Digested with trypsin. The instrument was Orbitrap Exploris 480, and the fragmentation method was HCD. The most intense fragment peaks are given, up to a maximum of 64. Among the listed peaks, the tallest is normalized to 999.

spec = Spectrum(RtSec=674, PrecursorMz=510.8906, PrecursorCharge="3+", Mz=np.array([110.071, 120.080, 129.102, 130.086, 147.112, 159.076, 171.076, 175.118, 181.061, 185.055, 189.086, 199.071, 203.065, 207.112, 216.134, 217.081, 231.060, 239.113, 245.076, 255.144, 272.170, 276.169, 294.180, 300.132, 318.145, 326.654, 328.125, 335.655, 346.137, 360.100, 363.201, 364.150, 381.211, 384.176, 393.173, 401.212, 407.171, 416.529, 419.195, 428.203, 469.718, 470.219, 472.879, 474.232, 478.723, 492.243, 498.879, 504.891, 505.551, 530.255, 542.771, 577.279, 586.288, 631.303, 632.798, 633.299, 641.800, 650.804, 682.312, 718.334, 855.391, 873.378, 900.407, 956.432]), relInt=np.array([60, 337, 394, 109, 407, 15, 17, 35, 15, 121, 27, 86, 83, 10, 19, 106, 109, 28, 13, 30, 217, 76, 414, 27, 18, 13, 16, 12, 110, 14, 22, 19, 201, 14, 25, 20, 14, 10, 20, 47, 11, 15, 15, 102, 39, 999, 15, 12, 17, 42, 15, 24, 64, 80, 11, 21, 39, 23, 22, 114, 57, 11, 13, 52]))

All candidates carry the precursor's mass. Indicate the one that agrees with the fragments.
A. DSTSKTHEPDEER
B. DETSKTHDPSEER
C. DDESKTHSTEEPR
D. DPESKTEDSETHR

Result: C, DDESKTHSTEEPR.

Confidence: confident, 99%
Labelled peaks:
110.071 → immonium H
175.118 → y1
203.065 → a2
231.060 → b2
255.144 → y2-NH3
272.170 → y2
360.100 → b3
401.212 → y3
407.171 → b7++
419.195 → y7-H2O++
428.203 → y7++
469.718 → y8-H2O++
478.723 → y8++
504.891 → parent-H2O+++
530.255 → y4
542.771 → y9++
577.279 → y10-H2O++
586.288 → y10++
631.303 → y5
641.800 → y11-H2O++
650.804 → y11++
718.334 → y6
855.391 → y7
956.432 → y8